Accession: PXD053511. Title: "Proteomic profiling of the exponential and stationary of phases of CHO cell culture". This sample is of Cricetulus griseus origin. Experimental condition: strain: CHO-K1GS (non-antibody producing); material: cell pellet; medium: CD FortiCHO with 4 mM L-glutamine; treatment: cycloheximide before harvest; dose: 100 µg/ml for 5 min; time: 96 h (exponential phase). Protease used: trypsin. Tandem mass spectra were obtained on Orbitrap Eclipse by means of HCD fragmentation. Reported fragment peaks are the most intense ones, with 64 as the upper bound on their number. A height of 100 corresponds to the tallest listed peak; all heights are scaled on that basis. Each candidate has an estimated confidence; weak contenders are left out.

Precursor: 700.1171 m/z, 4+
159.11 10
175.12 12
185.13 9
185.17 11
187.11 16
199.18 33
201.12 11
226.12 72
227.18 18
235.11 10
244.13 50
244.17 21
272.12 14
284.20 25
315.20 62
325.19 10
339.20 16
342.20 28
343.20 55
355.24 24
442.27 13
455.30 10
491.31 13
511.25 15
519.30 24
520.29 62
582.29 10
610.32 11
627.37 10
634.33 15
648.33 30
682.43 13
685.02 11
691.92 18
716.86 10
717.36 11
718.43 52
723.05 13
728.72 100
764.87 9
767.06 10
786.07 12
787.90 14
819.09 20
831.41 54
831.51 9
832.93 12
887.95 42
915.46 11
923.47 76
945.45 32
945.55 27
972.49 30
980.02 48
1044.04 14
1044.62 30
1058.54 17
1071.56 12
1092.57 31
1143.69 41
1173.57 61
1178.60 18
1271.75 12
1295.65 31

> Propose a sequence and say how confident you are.
VSGVVGDPQLALSAAHPGLGEAHNPPGHL, probability 99%

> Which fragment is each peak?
{"159.11": "a2", "185.13": "int LA", "187.11": "b2", "201.12": "int LS", "226.12": "b3-H2O", "244.13": "b3", "272.12": "int VGD", "315.20": "a4", "325.19": "b4-H2O", "339.20": "int PQL", "343.20": "b4", "442.27": "b5", "520.29": "y5", "634.33": "y6", "648.33": "y13^2", "716.86": "y14^2", "717.36": "y14^2 isotope", "728.72": "y22^3", "767.06": "y23^3", "786.07": "y24^3", "787.90": "y16^2", "819.09": "y25^3", "831.41": "y17^2", "887.95": "y18^2", "923.47": "y19^2", "980.02": "y20^2", "1044.04": "y21^2", "1092.57": "y22^2", "1178.60": "y24^2", "1295.65": "y13"}
Looks chimeric with: KQVVNIPSFIVR, charge 2, m/z 700.43; its peaks: y1 175.12, b4 455.30, b6 682.43, y6 718.43, y7 831.51, y8 945.55, y9 1044.62, y10 1143.69, y11 1271.75